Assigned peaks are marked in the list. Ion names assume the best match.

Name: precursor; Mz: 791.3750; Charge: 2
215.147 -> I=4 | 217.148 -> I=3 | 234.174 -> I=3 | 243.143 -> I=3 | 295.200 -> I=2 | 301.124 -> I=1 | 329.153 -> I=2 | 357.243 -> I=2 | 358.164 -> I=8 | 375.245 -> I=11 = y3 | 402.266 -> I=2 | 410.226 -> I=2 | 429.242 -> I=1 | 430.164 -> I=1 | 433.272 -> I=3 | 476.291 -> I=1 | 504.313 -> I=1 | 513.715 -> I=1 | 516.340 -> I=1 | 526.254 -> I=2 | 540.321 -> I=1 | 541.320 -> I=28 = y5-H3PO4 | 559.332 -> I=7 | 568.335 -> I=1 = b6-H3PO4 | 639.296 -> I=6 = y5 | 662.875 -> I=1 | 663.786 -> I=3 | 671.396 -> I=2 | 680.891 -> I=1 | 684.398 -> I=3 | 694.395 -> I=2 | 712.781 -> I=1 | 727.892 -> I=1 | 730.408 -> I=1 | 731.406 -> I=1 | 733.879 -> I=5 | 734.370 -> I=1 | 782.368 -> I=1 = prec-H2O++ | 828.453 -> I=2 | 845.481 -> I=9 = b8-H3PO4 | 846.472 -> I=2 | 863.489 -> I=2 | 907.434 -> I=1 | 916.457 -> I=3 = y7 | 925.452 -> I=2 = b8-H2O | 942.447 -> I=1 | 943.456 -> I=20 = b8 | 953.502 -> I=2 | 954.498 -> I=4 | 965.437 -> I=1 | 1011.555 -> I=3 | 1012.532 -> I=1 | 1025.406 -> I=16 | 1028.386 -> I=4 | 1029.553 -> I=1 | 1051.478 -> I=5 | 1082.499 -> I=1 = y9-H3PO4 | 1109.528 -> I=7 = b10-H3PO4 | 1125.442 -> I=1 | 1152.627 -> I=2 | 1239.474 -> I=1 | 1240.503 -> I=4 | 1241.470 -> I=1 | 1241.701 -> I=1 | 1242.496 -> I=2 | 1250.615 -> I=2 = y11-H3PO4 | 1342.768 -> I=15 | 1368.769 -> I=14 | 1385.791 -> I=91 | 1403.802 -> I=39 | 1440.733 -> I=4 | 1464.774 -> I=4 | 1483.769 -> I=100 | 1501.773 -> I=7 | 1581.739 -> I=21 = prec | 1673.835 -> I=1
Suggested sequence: AR(+6)PAPS(ph)R(+6)DPS(ph)PPR(+6)
How sure: 90%
Mods: a heavy SILAC label on R2, phosphorylation on S6, a heavy SILAC label on R7, phosphorylation on S10 and a heavy SILAC label on R13
Error: -0.3 ppm
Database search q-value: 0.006
From protein: Nucleolar MIF4G domain-containing protein 1 (NOM1, Q5C9Z4)
Position in protein: 130-142
Observed mass: 1580.735 Da

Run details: The sample was prepared from Homo sapiens. The digesting enzyme was trypsin. The experiment used Q Exactive HF-X as its mass spectrometer. Multiply charged fragments may be listed at their singly charged m/z, since the data were charge-deconvoluted.